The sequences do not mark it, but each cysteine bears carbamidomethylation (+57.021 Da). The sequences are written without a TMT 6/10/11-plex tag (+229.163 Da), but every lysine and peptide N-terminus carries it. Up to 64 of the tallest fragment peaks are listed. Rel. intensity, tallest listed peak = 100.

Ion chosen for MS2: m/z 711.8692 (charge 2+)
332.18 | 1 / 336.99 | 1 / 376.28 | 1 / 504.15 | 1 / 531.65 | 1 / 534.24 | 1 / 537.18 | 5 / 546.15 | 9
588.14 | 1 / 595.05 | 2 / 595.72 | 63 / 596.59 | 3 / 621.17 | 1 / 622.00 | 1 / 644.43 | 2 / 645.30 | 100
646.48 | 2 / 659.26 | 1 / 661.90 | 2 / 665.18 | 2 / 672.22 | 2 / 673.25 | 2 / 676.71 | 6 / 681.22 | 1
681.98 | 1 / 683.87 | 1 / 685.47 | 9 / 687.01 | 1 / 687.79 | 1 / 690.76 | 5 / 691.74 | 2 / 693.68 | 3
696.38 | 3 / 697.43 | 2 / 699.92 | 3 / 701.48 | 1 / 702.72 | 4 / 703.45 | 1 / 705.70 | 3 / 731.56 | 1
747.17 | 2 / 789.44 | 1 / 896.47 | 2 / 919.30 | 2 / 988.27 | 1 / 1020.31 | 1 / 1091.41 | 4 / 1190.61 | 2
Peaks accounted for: {"702.72": "prec-H2O++", "747.17": "b5", "1091.41": "b9", "1190.61": "b10"}
Likeliest peptide: SAPDFTATAVVD (moderate, 80%)
Neutral mass: 1421.724 Da

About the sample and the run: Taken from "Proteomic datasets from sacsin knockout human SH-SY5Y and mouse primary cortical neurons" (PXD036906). The sample was sourced from Mus musculus. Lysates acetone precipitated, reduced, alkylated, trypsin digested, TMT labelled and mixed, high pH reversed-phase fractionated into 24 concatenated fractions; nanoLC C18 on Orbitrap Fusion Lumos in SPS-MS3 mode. enzyme=trypsin. Note that fragmentation was by CID. Fragment tolerance: 0.5 m/z.